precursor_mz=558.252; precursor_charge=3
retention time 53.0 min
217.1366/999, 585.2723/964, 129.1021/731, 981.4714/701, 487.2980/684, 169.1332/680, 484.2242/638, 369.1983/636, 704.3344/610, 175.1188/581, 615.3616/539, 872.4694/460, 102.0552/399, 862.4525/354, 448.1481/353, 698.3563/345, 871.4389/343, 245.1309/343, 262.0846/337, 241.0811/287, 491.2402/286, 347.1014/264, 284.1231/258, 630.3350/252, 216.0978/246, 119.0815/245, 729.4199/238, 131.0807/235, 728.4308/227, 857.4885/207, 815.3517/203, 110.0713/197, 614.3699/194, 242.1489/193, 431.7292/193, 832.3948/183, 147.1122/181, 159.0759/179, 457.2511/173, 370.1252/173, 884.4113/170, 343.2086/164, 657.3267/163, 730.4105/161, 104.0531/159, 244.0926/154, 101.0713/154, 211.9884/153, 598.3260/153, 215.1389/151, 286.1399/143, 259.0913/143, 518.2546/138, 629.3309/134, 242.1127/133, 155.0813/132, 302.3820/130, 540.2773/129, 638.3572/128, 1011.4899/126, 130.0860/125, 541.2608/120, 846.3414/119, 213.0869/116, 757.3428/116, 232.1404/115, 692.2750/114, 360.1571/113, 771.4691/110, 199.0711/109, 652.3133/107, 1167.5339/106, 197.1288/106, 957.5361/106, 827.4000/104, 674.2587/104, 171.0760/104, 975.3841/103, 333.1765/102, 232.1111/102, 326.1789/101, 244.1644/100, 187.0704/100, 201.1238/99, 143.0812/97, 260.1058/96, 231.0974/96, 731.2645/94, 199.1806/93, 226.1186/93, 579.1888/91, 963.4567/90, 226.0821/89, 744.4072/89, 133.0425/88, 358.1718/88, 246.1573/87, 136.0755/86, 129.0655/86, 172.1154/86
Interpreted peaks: 175.12 is y1 +R, 369.20 is y3 +GH, 484.22 is y4 +N[Deamidated], 585.27 is y5 +T, 698.36 is y6 +I, 827.40 is y7 +E, 884.41 is y8 +G, 981.47 is y9 +P, 491.24 is y9^2+, 1167.53 is y11 +AD, 245.13 is b2 +IM, 692.28 is b6, 846.34 is b8 +PG, 975.38 is b9 +E, 963.46 is y9-H2O, 674.26 is b6-H2O, 217.14 is a2, 284.12 is internal ADP, 347.10 is internal C[Carbamidomethyl]AD, 448.15 is internal TC[Carbamidomethyl]AD, 102.06 is immonium E, 104.05 is immonium M, 110.07 is immonium H, 133.04 is immonium C(cam)
Shortlist: {"IMTC[Carbamidomethyl]ADPGEITN[Deamidated]GHR": "firm"}
Matched intensity: 36% | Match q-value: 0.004

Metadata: Species listed for the study: Mus musculus and Rattus norvegicus. Sample details: material: brain membrane fraction; treatment: none (input membranes); method: Q Exactive HF-X, HCD top25. For digestion, trypsin was used. Fragmented by HCD.